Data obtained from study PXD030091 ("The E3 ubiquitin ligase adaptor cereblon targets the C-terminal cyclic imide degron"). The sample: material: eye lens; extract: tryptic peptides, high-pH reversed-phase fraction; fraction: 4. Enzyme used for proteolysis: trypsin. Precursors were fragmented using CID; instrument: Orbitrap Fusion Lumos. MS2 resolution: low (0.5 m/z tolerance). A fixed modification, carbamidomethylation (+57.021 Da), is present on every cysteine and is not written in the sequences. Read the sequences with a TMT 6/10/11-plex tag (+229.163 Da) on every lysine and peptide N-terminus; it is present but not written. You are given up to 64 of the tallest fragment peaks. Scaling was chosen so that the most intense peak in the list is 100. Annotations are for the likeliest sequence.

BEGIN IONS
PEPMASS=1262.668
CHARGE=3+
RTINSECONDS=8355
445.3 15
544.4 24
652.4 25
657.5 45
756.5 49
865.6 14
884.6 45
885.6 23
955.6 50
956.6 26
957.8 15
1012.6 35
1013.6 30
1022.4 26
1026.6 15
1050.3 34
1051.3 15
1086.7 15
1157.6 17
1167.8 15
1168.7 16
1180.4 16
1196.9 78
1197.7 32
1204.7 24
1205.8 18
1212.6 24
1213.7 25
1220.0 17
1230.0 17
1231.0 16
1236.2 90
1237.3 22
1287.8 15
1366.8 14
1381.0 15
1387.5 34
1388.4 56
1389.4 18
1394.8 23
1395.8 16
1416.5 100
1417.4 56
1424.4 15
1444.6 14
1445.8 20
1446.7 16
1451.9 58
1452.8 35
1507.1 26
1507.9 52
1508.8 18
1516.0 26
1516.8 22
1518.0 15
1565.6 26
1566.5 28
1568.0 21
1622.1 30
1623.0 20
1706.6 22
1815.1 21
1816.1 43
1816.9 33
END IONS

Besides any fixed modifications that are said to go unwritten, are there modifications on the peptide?
No, there is none to report.

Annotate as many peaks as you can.
y3 652.4, y6 1026.6, y8 1212.6, y10 2+ 865.6, y14 2+ 1086.7, y16 2+ 1196.9, y19 2+ 1387.5, y20 2+ 1416.5, y22 2+ 1516.0, y23 2+ 1565.6, y24 2+ 1622.1, b3 445.3, b4 544.4, b5 657.5, b6 756.5, b7 884.6, b8 955.6, b9 1012.6, b12 1394.8, b20 2+ 1287.8, b22 2+ 1381.0, b25 2+ 1568.0, b13 or y21 2+ 1451.9, b7 isotope 885.6, b8 isotope 956.6, b12 isotope 1395.8

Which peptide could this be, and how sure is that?
AGSVLVQAGPWVGYEQANCKGEQFVFEK
Confidence: 0.99